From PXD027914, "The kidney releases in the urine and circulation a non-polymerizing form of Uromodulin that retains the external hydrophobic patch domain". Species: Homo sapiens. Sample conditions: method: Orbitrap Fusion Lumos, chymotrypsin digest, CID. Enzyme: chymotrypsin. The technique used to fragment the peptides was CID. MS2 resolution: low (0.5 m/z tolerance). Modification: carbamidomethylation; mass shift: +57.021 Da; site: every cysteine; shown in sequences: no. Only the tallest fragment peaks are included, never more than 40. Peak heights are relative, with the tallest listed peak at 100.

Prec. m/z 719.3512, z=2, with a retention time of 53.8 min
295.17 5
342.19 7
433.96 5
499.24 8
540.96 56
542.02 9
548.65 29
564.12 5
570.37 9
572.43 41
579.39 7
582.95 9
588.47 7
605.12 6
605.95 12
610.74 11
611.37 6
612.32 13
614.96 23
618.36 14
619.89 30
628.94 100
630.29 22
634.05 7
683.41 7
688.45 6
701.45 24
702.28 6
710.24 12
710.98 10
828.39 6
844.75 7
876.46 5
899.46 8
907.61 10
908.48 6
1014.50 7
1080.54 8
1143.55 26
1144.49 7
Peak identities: 295.17 (y2 +LY), 582.95 (y10^2), 618.36 (y11^2 +A), 499.24 (b5), 828.39 (b8 +PTM), 899.46 (b9 +A), 1014.50 (b10 +D), 1143.55 (b11 +E), 572.43 (b11^2), 628.94 (b12^2 +L), 579.39 (b6-NH3), 619.89 (b12-H2O^2), 710.24 (precursor-H2O^2), 1144.49 (b11 13C)
Assignment: TTAPKPTMADELY (very high, 99%)
Calculated mass: 1436.6857 Da | Error: +1.5 ppm | Intensity explained: 47% | Bond coverage: 8 of 12 | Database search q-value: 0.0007 | Protein match: Glycine amidinotransferase, mitochondrial (GATM, P50440) | Protein positions: 211-223 | Protein's organism: Homo sapiens | Order taken from the database: P4-K5, P6-M8